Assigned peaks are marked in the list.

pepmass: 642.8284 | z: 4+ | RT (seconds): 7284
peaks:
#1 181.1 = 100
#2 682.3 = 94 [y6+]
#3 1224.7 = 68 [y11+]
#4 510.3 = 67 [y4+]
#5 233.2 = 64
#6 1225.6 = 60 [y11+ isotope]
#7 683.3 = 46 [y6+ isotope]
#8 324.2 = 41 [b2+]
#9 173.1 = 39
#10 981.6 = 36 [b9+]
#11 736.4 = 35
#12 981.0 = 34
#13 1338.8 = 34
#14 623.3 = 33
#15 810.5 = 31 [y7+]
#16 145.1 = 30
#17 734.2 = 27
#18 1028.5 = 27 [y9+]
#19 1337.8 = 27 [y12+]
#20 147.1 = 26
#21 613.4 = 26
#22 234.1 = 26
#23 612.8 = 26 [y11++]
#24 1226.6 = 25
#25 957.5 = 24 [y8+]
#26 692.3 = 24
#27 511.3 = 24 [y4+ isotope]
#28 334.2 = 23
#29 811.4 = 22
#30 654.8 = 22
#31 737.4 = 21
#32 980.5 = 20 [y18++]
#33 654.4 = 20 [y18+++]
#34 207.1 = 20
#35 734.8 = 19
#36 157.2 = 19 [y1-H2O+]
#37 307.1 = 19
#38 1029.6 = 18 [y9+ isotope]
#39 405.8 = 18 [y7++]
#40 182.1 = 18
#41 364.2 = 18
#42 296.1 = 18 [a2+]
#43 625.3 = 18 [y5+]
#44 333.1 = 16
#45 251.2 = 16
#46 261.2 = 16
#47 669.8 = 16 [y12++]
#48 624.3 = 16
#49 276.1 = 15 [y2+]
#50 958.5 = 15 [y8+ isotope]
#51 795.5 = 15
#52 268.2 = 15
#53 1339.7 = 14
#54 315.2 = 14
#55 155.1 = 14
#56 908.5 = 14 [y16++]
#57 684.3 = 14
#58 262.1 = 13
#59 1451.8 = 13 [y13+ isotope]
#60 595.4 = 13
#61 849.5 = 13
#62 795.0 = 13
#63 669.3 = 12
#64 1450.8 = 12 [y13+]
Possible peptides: {"YC(+57.02)TAISGDLHILPVAFKGDSFTR": "very high, 99%"}
Chemical formula: C116H178N30O34S; Theoretical neutral mass: 2567.2842 Da; Precursor error: +0.1 ppm; Backbone bonds with an ion: 14 of 22; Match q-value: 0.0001; Protein match: Epidermal growth factor receptor (Egfr, Q01279); Protein's organism: Mus musculus; Measured neutral mass: 2567.284 Da; Stretches of unproven order: Y1-C2, T3-I5, S6-G7, D8-L9, P13-V14, S20-F21, T22-R23

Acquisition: The sample was obtained from Mus musculus. The digesting enzyme was trypsin. Fragment m/z values are accurate only to about 0.5.